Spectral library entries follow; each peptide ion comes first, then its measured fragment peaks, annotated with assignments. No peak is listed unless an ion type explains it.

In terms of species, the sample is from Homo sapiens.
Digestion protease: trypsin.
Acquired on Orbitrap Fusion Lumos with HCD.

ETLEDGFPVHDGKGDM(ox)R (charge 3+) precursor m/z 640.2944
110.072;25 [imm H]  120.081;43 [imm F]  175.120;22 [y1]
213.087;31 [b2-H2O]  231.099;23 [b2]  258.155;24 [y2-CH4SO]
322.155;33 [y2]  564.276;100 [y10++]  666.311;28 [y12++]
679.312;20 [y6]  723.830;34 [y13++]  788.343;22 [y14++]
794.337;26 [y7]
Conf.: 99%